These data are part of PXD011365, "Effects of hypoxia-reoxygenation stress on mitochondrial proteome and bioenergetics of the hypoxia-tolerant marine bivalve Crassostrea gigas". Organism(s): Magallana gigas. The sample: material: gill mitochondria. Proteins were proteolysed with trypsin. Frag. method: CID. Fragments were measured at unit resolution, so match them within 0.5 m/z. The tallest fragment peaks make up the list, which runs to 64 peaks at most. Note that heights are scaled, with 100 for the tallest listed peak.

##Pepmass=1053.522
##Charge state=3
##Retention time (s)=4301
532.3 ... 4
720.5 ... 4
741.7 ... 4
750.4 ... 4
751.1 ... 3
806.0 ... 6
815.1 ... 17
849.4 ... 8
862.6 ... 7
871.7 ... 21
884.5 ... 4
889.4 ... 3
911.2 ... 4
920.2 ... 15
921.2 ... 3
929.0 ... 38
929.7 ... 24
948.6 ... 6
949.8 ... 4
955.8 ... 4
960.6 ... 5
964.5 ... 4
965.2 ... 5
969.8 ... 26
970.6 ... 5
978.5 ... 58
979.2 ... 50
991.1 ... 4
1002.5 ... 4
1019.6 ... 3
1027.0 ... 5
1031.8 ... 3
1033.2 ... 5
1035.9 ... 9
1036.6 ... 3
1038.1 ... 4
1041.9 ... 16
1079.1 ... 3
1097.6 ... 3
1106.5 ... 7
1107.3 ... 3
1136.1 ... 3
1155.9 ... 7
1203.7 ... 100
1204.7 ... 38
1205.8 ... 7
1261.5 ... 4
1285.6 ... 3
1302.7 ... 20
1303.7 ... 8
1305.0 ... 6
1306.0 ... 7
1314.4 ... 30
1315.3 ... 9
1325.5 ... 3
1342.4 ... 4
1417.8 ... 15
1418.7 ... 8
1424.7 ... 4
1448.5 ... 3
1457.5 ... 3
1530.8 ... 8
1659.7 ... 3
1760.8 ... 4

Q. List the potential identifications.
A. STGTGKPMEITGTHTEIDVPSAVEMITEAR
Confidence: high, 99%

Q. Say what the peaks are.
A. {"1203.7": "y11", "978.5": "b19^2+", "929.0": "b18^2+", "1204.7": "y11 isotope", "1314.4": "y24^2+", "969.8": "b19-H2O^2+", "871.7": "b17^2+", "1302.7": "y12", "815.1": "b16^2+", "1417.8": "y13", "920.2": "b18-H2O^2+", "849.4": "y7", "1530.8": "y14", "1418.7": "y13 isotope", "1303.7": "y12 isotope", "948.6": "y8", "806.0": "b16-H2O^2+", "1027.0": "b20^2+", "1261.5": "b13", "720.5": "y6", "750.4": "b15^2+", "1760.8": "y16", "1342.4": "b26^2+", "532.3": "b6", "889.4": "b9", "1079.1": "y20^2+", "1659.7": "y15"}

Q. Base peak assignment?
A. The ion at m/z 1203.7 is y11, corresponding to the last 11 residues (PSAVEMITEAR), charge 1+.

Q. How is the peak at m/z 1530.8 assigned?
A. Ion: y14. m/z: 1530.8. Corresponds to the last 14 residues (IDVPSAVEMITEAR), charge 1+.

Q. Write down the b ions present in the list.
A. b6, b9, b13, b15, b16, b17, b18, b19, b20 and b26.

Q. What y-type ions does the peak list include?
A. y6, y7, y8, y11, y12, y13, y14, y15, y16, y20 and y24.